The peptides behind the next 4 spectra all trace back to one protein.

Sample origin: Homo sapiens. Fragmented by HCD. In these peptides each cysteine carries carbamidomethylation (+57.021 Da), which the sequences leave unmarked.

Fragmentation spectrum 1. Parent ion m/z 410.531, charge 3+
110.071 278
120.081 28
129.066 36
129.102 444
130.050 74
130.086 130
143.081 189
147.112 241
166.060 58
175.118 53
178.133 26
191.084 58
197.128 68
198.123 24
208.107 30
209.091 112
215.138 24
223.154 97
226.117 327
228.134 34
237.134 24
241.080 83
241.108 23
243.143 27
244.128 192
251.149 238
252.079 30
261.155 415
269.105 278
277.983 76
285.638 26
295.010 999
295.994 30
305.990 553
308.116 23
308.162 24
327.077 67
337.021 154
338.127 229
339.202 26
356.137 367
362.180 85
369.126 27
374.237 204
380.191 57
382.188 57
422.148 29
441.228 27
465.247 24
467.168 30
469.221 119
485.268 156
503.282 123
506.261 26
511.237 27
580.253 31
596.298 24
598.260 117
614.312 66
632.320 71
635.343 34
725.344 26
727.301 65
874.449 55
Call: SMHLEEEINK
Confidence in the match: 0.99
Fragment annotation:
129.102 → y1-H2O
261.155 → y2
356.137 → b3
110.071 → imm. H
147.112 → y1
338.127 → b3-H2O
374.237 → y3
244.128 → y2-NH3
485.268 → y4-H2O
130.086 → y1-NH3
503.282 → y4
469.221 → b4
598.260 → b5
362.180 → internal HLE-H2O
632.320 → y5
614.312 → y5-H2O
727.301 → b6
191.084 → a2
380.191 → internal HLE
382.188 → internal MHL
874.449 → y7
580.253 → b5-H2O
441.228 → a4
243.143 → y2-H2O
506.261 → y8++

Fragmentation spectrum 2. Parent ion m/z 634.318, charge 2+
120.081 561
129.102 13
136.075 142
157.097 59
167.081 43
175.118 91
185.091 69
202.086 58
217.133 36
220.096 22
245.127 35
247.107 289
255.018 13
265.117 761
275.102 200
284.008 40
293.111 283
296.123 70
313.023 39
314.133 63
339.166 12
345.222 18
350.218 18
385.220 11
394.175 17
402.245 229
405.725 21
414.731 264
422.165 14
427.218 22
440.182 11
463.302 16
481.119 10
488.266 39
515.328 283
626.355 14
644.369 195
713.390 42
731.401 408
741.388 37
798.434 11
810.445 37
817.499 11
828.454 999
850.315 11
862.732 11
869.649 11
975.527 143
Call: EYFPSELGGLR
Confidence in the match: 0.99
Fragment annotation:
828.454 → y8
265.117 → a2
120.081 → imm. F
731.401 → y7
293.111 → b2
515.328 → y5
414.731 → y8++
402.245 → y4
275.102 → b2-H2O
644.369 → y6
975.527 → y9
136.075 → imm. Y
175.118 → y1
296.123 → internal PSE-H2O
185.091 → internal PS
314.133 → internal PSE
157.097 → internal PS-CO
167.081 → internal PS-H2O
713.390 → y7-H2O
488.266 → y9++
810.445 → y8-H2O
217.133 → internal FP-CO
245.127 → internal FP
427.218 → internal PSEL
405.725 → y8-H2O++
345.222 → y3
422.165 → b3-H2O
626.355 → y6-H2O
385.220 → y4-NH3
440.182 → b3

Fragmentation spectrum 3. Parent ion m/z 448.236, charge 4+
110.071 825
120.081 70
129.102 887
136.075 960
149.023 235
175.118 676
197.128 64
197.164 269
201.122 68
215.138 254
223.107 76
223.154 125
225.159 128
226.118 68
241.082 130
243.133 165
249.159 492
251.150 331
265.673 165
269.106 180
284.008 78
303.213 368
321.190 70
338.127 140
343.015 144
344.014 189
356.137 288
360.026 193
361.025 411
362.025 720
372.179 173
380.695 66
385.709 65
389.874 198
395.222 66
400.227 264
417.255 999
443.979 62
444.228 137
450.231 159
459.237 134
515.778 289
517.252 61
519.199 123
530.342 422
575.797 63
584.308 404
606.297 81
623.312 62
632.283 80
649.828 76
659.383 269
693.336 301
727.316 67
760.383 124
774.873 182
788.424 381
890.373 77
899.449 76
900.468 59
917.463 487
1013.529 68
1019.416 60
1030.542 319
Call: KLYSMHLEEEINKR
Confidence in the match: 0.99
Fragment annotation:
417.255 → y3
136.075 → imm. Y
110.071 → imm. H
175.118 → y1
917.463 → y7
530.342 → y4
584.308 → y9++
788.424 → y6
303.213 → y2
251.150 → internal HL
1030.542 → y8
693.336 → y11++
515.778 → y8++
356.137 → internal SMH
659.383 → y5
400.227 → y3-NH3
215.138 → internal LE-CO
389.874 → y9+++
774.873 → y12++
269.106 → internal MH
372.179 → b6-NH3++
243.133 → internal LE
265.673 → y4++
450.231 → y7-H2O++
338.127 → internal SMH-H2O
459.237 → y7++
225.159 → b2-NH3
223.154 → internal HL-CO
760.383 → b6
519.199 → internal YSMH
606.297 → b5-NH3
649.828 → y10++
899.449 → y7-H2O
321.190 → y5-H2O++
1013.529 → y8-NH3
380.695 → b6++
385.709 → y6-H2O++
575.797 → y9-NH3++
443.979 → parent-NH3++++
623.312 → b5

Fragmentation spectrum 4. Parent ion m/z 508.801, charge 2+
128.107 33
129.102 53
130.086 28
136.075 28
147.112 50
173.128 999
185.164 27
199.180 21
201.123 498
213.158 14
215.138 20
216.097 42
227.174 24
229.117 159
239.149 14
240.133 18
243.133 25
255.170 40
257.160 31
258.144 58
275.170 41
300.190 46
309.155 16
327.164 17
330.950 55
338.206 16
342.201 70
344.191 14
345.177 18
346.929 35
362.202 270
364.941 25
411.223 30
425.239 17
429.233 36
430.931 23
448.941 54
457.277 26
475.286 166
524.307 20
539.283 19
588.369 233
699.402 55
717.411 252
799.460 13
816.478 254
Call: SLVEIISQK
Confidence in the match: 0.99
Fragment annotation:
173.128 → a2
201.123 → b2
362.202 → y3
816.478 → y7
717.411 → y6
588.369 → y5
475.286 → y4
229.117 → internal VE
342.201 → internal LVE
258.144 → y2-NH3
699.402 → y6-H2O
129.102 → y1-H2O
147.112 → y1
300.190 → b3
216.097 → internal SQ
275.170 → y2
429.233 → b4
257.160 → y2-H2O
411.223 → b4-H2O
130.086 → y1-NH3
185.164 → internal LV-CO
457.277 → y4-H2O
243.133 → internal EI
227.174 → internal II
199.180 → internal II-CO
524.307 → b5-H2O
215.138 → internal EI-CO
345.177 → y3-NH3
213.158 → internal LV
344.191 → y3-H2O
799.460 → y7-NH3

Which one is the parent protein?
Peptide chain release factor 1-like, mitochondrial (MTRF1L, Q9UGC7).

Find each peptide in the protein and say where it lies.
EYFPSELGGLR (168-178), KLYSMHLEEEINKR (294-307), SMHLEEEINK (297-306), SLVEIISQK (371-379).

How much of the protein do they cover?
34 of 380 residues (9%).